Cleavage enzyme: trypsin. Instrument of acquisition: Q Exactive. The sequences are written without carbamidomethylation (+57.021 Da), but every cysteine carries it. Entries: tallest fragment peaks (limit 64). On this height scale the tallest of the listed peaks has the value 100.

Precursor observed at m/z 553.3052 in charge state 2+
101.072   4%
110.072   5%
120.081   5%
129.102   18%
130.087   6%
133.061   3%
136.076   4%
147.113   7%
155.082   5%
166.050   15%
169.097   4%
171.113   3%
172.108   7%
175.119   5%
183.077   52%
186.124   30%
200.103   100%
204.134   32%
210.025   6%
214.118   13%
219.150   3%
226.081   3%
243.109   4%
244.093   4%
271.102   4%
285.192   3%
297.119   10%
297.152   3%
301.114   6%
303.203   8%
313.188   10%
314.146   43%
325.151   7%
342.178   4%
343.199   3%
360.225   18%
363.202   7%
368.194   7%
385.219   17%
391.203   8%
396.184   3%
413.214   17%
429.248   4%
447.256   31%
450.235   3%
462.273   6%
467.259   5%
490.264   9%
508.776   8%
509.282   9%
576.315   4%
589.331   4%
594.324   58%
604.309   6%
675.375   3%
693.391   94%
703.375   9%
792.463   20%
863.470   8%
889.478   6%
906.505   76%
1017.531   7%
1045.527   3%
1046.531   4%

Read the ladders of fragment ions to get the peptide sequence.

In neutral form, the 2+ precursor at m/z 553.3052 has a mass of 1104.596 Da.

y series, C-terminal end first, starting from the mass of water plus a proton (19.018):
y1 147.113: +128.095 = K
y2 204.134: +57.021 = G
y3 303.203: +99.069 = V
y4 360.225: +57.022 = G
y5 447.256: +87.031 = S
y6 594.324: +147.068 = F
y7 693.391: +99.067 = V
y8 792.463: +99.072 = V
y9 906.505: +114.042 = N
End of the y ladder to MH+: 199.10 = maybe A + Q; order not shown

From a start of one proton (1.007), the b ions read from the N-terminal end:
b2 200.103: +199.096 = maybe A + Q; order not shown
b3 314.146: +114.043 = N
b4 413.214: +99.068 = V

Reading, N- to C-terminus: {199.096}NVVFSGVGK (unresolved stretches are given as masses).

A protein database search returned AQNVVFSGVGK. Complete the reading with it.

Gap 199.096 -> AQ (199.096)
Peptide mass: 1104.593 Da (calculated).

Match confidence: 99%
Marked peaks: b2 = 200.10, y7 = 693.39, y9 = 906.51, y6 = 594.32, b2-NH3 = 183.08, b3 = 314.15, y2 = 204.13, y5 = 447.26, y2-H2O = 186.12, y8 = 792.46, y1-H2O = 129.10, y4 = 360.23, b4 = 413.21, a4 = 385.22, internal-NV = 214.12, b3-NH3 = 297.12, internal-NVV = 313.19, y10-H2O^2 M+1 = 509.28, y3 = 303.20, y10-H2O^2 = 508.78, y10-NH3 = 1017.53, y1 = 147.11, a2 = 172.11, y9-NH3 = 889.48, y1-NH3 = 130.09, imm(F) = 120.08, internal-QN = 243.11, imm(Q) = 101.07, internal-QNV = 342.18, y6-H2O = 576.32, y5-H2O = 429.25, b4-NH3 = 396.18, y4-NH3 = 343.20, y3-H2O = 285.19